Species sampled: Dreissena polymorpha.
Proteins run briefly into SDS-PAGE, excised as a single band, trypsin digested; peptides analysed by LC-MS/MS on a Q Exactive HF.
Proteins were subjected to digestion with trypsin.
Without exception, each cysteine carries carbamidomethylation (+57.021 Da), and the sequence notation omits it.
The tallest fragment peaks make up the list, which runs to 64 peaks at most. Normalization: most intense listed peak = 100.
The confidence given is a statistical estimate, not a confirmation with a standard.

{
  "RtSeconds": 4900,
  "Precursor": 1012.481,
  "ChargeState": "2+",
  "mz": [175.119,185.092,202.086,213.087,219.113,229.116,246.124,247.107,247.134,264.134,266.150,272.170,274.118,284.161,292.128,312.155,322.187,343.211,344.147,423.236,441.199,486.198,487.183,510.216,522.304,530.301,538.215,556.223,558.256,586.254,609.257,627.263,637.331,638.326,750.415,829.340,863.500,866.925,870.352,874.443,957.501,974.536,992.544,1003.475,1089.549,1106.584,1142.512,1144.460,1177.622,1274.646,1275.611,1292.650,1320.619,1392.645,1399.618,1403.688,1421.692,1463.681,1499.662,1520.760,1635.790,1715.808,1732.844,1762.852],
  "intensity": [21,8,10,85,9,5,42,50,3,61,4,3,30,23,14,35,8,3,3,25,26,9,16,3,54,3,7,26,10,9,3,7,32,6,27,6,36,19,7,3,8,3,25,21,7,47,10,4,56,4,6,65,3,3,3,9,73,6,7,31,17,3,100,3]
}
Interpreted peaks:
y1+ +R 175.119
y2+ +F 322.187
y3+ +T 423.236
y4+ +V 522.304
y5+ +D 637.331
y6+ +L 750.415
y7+ +L 863.500
y8+ +E 992.544
y9+ +N 1106.584
y10+ +A 1177.622
y11+ +D 1292.650
y12+ +E 1421.692
y13+ +V 1520.760
y14+ +D 1635.790
y15+ +P 1732.844
y15++ 866.925
b2+ +QY 292.128
y8-H2O+ 974.536
y11-H2O+ 1274.646
y12-H2O+ 1403.688
y15-NH3+ 1715.808
b2-H2O+ 274.118
b4-H2O+ 486.198
b4-NH3+ 487.183
b5-NH3+ 586.254
b7-H2O+ 829.340
a2+ 264.134
parent-H2O++ 1003.475
internal-PD-CO 185.092
internal-PD 213.087
internal-VE 229.116
internal-PDV 312.155
internal-DVE 344.147
internal-PDVE 441.199
internal-PDVED 556.223
internal-PDVEDA 627.263
Best hit: QYPDVEDANELLDVTFR (0.99)
Formula: C89H134N22O32 | Share of listed intensity explained: 80% | Cleavages seen: 15 of 16 | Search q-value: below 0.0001 | Measured neutral mass: 2022.947 Da | Order not shown by the fragments: Q1-Y2